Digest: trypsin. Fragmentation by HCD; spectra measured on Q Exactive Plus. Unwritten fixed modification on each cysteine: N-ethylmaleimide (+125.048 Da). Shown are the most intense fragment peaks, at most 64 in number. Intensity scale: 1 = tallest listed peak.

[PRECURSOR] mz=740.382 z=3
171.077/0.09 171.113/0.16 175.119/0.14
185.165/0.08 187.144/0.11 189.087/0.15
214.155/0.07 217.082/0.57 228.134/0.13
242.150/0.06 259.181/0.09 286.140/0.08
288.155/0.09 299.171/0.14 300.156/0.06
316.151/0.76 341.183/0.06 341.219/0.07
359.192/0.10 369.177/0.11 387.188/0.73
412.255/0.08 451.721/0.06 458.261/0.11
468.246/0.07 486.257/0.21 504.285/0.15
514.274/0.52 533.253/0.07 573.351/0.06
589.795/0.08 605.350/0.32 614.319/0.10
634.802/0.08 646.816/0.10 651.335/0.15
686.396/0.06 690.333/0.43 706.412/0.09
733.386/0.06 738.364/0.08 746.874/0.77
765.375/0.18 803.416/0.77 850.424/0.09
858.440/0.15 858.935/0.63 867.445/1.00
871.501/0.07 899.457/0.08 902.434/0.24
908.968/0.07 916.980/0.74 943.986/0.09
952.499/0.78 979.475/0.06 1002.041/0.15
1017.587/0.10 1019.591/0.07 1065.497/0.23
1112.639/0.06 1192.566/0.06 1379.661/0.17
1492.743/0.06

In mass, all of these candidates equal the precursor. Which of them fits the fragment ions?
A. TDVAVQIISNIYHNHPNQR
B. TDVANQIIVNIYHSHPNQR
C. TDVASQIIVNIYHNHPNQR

(A)

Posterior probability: 0.99
Peak identities: y14++ 867.445 | y16++ 952.499 | y13++ 803.416 | y12++ 746.874 | b3 316.151 | y15++ 916.980 | b4 387.188 | y14-NH3++ 858.935 | b2 217.082 | y4 514.274 | y11++ 690.333 | y7 902.434 | y8 1065.497 | b5 486.257 | y6 765.375 | y11 1379.661 | int(VA) 171.113 | y17++ 1002.041 | a2 189.087 | y14-H2O++ 858.440 | y5 651.335 | int(AVQ) 299.171 | y1 175.119 | int(VQ) 228.134 | a5 458.261 | b4-H2O 369.177 | a4 359.192 | b6 614.319 | y10++ 646.816 | y16-NH3++ 943.986 | a3 288.155 | int(DVA) 286.140 | y12-NH3++ 738.364 | y9++ 589.795 | int(AVQI) 412.255 | y8++ 533.253 | b5-H2O 468.246 | int(QI-CO) 214.155 | int(VQI) 341.219 | y7++ 451.721 | int(QI) 242.150 | y12 1492.743